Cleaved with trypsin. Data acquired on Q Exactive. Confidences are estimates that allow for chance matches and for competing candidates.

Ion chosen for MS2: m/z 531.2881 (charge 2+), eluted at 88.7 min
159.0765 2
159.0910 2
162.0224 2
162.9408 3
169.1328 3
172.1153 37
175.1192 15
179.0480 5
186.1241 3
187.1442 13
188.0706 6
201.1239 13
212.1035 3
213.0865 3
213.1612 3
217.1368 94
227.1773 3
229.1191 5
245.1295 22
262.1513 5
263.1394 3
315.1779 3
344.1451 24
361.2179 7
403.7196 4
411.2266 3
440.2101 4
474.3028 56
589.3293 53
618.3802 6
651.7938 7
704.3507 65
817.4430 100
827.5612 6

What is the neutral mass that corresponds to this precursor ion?
Subtract 1.00728 from the m/z and multiply the result by 2: 1060.562 Da.

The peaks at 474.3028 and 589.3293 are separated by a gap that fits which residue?
The gap comes to 115.0265. The residue that fits is aspartate (D), residue mass 115.0269.

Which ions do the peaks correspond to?
175.1192 → y1 +R
262.1513 → y2 +S
361.2179 → y3 +V
474.3028 → y4 +I
589.3293 → y5 +D
704.3507 → y6 +D
817.4430 → y7 +L
245.1295 → b2 +LM
217.1368 → a2
201.1239 → int(LD-CO)
213.1612 → int(IV)
229.1191 → int(LD)
344.1451 → int(LDD)

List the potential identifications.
{"LMLDDIVSR": "85%", "none of these": "15%"}

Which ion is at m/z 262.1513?
It is y2 at m/z 262.1513: the last 2 residues (SR), charge 1+.

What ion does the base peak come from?
m/z 817.4430 represents y7, namely the last 7 residues (LDDIVSR), charge 1+.

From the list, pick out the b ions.
b2.

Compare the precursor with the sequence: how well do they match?
The calculated value is m/z 531.2866, and the resulting error is +2.8 ppm.